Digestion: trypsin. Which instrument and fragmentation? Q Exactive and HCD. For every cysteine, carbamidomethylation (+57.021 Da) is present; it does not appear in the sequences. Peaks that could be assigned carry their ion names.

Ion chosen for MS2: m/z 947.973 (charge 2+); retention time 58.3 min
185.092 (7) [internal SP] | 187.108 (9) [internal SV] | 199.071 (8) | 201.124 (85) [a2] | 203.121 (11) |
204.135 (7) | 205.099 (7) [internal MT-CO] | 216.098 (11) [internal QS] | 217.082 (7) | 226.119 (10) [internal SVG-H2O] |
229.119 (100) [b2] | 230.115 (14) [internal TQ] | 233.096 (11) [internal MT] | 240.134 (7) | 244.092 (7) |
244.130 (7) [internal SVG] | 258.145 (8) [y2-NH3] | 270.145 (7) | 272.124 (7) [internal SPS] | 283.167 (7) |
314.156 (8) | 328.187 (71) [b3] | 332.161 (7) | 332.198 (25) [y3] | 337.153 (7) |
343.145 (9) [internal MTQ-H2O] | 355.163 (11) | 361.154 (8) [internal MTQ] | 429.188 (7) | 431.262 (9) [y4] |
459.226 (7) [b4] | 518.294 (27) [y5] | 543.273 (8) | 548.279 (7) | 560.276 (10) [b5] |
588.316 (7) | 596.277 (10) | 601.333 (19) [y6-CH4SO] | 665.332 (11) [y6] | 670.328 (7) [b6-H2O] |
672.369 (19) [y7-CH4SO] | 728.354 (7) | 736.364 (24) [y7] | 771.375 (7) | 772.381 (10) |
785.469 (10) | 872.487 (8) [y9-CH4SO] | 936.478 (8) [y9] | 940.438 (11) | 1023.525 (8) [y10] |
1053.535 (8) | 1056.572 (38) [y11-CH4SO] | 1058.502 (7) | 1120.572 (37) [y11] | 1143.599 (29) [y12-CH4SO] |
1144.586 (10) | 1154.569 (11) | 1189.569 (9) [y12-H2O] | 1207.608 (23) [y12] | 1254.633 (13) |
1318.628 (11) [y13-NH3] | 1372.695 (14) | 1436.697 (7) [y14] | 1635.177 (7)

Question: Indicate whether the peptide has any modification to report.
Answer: Reportable modification: yes; oxidation on M13.

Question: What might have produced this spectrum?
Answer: DIVMTQSPSSLAM[+15.9949]SVGQK - 99%

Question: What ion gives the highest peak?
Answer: The peak at m/z 229.119 comes from b2, that is, the first 2 residues (DI), charge 1+.

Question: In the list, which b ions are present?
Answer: b2, b3, b4 and b5.

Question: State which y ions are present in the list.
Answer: y3, y4, y5, y6, y7, y9, y10, y11, y12 and y14.

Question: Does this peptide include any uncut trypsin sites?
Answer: None present.